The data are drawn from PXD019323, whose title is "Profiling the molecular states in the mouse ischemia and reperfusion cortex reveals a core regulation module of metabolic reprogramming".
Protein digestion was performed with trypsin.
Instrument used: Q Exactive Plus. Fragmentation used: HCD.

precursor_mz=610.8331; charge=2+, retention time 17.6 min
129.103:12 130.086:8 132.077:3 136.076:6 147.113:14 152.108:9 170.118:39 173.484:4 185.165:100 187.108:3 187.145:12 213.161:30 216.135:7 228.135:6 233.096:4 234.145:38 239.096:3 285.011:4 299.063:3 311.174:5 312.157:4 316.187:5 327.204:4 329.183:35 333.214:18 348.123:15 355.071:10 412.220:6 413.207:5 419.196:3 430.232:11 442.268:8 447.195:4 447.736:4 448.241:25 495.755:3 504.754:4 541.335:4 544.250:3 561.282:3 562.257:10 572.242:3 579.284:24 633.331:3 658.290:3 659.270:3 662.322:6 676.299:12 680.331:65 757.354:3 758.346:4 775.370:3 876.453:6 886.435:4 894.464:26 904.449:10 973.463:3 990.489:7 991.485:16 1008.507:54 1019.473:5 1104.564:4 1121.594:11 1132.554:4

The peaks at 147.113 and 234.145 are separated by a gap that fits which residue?
A residue mass of 87.032, that of serine (S), matches the observed gap of 87.032.

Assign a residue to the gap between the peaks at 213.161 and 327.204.
It works out to 114.043, which fits asparagine (N) (residue mass 114.043).

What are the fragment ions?
y_1 = 147.113; y_2 = 234.145; y_3 = 333.214; y_4 = 448.241; y_5 = 579.284; y_6 = 680.331; y_7 = 894.464; y_7^2 = 447.736; y_8 = 1008.507; y_8^2 = 504.754; y_9 = 1121.594; b_2 = 213.161; b_3 = 327.204; b_4 = 541.335; y_1-H2O = 129.103; y_1-NH3 = 130.086; y_2-H2O = 216.135; y_3-NH3 = 316.187; y_4-H2O = 430.232; y_5-NH3 = 562.257; y_6-H2O = 662.322; y_7-H2O = 876.453; y_8-H2O = 990.489; y_8-NH3 = 991.485; y_8-H2O^2 = 495.755; y_9-NH3 = 1104.564; a_2 = 185.165; int. VS = 187.108; int. LN = 228.135; int. TM = 233.096; int. NK[hydroxyisobutyryl] = 329.183; int. TMD = 348.123; int. LNK[hydroxyisobutyryl] = 442.268; int. TMDV = 447.195

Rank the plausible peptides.
VLNK[hydroxyisobutyryl]TMDVSK
Conf.: very likely, 90%

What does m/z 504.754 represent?
m/z 504.754: y_8^2, the last 8 residues (NKTMDVSK), charge 2+.

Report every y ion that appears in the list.
y1, y2, y3, y4, y5, y6, y7, y8 and y9.